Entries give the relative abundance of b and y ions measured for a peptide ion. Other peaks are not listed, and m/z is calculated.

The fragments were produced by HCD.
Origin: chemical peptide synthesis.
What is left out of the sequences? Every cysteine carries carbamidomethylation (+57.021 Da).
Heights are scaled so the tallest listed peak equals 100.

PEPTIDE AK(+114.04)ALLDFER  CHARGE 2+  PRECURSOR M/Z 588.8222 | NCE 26
175.119 4 y1+
304.162 2 y2+
314.182 23 b2+
385.219 12 b3+
437.245 1 b7++
451.230 10 y3+
498.303 8 b4+
553.304 16 y8++
566.257 18 y4+
611.388 6 b5+
679.341 24 y5+
726.414 3 b6+
792.425 33 y6+
863.462 100 y7+
873.483 1 b7+
1002.525 2 b8+

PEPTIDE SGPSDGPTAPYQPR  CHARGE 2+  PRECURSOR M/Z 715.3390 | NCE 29
242.114 3 b3+
272.172 29 y2+
329.146 4 b4+
400.230 4 y3+
444.173 18 b5+
501.194 3 b6+
643.312 42 y12++
660.346 100 y5+
671.823 9 y13++
731.383 21 y6+
770.332 13 b9+
832.431 4 y7+
929.484 57 y8+
986.505 65 y9+
1101.532 23 y10+
1188.564 8 y11+

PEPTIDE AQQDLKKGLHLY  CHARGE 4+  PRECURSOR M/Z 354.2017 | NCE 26
182.081 93 y1+
200.103 35 b2+
295.165 33 y2+
324.539 100 y8+++
365.716 9 y6++
373.880 4 b10+++
405.568 11 y10+++
411.575 2 b11+++
429.763 30 y7++
432.224 7 y3+
443.188 11 b4+
448.254 15 y11+++
486.305 39 y8++
543.819 26 y9++
545.308 4 y4+
560.317 22 b10++
602.330 20 y5+
607.848 4 y10++
730.425 17 y6+
858.520 4 y7+

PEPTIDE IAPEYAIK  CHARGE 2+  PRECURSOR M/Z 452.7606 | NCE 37
147.113 78 y1+
185.128 69 b2+
260.197 57 y2+
331.234 52 y3+
360.700 95 y6++
396.219 1 y7++
411.224 3 b4+
494.297 100 y4+
574.287 20 b5+
623.340 70 y5+
645.324 3 b6+
720.393 76 y6+
791.430 15 y7+

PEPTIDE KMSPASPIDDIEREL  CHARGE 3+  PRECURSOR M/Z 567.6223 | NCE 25
132.102 24 y1+
260.143 5 b2+
261.145 3 y2+
301.652 5 b6++
330.190 12 y5++
347.175 18 b3+
350.178 43 b7++
387.703 4 y6++
406.720 7 b8++
417.246 20 y3+
445.217 8 y7++
464.234 4 b9++
515.265 17 b5+
521.747 10 b10++
546.288 100 y4+
550.285 61 y9++
578.289 5 b11++
593.801 5 y10++
602.297 86 b6+
659.372 23 y5+
677.846 2 y12++
699.349 4 b7+
720.861 4 b13++
721.362 8 y13++
774.399 25 y6+
786.882 6 y14++
812.433 11 b8+
889.426 60 y7+
927.460 4 b9+
1002.510 5 y8+
1042.487 13 b10+
1099.563 1 y9+